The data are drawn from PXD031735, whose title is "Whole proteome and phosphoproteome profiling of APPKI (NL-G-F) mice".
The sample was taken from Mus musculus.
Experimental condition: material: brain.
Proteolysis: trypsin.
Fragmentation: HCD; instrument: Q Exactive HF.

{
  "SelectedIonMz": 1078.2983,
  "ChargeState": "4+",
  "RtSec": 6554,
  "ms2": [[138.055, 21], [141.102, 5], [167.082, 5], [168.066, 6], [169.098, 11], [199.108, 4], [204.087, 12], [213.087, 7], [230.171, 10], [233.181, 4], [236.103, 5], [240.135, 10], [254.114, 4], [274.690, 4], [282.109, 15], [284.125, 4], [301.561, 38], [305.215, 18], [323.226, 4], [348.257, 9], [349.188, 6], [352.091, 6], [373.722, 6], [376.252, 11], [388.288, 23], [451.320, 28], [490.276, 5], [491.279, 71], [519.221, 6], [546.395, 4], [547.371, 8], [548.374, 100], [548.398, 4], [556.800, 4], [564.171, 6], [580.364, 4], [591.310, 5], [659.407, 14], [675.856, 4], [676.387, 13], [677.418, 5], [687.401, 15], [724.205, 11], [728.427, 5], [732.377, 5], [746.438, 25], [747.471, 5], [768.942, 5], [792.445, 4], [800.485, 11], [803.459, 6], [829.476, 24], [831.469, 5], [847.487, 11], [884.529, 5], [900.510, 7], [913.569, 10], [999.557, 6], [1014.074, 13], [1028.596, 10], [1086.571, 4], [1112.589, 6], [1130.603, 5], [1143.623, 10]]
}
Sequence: (+304.21)-KPESGPGTTTVDWTSADNVLDGASFMPK(+304.21)NSC(+57.02)K(+304.21)
Est. probability: 0.35
Lower-ranked matches: K(+304.21)PESGPGTTTVDWTSADNVLDGASFMPK(+304.21)NSC(+57.02)K(+304.21) (confidence 0.20)
The doubt is over which residue is modified.
Precursor neutral mass: 4309.164 Da
Identified fragments under the best match: tag ion = 305.215; b_4++ = 373.722; y_1+ = 451.320; b_3+ = 659.407; b_4-H2O+ = 728.427; b_4+ = 746.438; b_5+ = 803.459; b_6+ = 900.510